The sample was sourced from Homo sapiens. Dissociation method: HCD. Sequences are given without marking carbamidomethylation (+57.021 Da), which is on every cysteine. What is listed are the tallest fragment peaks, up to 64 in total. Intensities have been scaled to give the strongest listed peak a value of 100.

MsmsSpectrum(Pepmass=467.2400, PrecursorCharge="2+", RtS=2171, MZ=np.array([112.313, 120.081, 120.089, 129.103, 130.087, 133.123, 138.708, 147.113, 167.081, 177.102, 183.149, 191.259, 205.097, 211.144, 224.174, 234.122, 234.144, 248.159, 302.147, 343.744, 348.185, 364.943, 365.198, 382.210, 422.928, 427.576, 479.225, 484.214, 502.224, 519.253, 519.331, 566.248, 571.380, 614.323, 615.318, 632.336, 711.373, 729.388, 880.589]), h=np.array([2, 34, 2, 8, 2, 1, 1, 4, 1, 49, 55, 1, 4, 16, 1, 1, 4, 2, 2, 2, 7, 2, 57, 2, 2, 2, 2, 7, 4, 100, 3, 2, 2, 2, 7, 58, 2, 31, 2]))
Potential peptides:
1) GFPLGNNSK [fairly high, 90%]
Formula: C41H64N12O13
Calculated mass: 932.4716 Da
Precursor mass error: -6.6 ppm
Explained intensity: 91%
From protein: E3 ubiquitin-protein ligase CCNB1IP1 (CCNB1IP1, Q9NPC3)
Residues: 207-215
Species: Homo sapiens
Stretches of unproven order: G1-F2, G5-N6
Fragment ions: 147.113 is y1, 234.144 is y2, 348.185 is y3, 519.253 is y5, 632.336 is y6, 729.388 is y7, 365.198 is y7 2+, 205.097 is b2, 302.147 is b3, 129.103 is y1-H2O, 130.087 is y1-NH3, 502.224 is y5-NH3, 614.323 is y6-H2O, 711.373 is y7-H2O, 177.102 is a2, 183.149 is int PL-CO, 211.144 is int PL, 382.210 is int PLGN, 120.081 is F immonium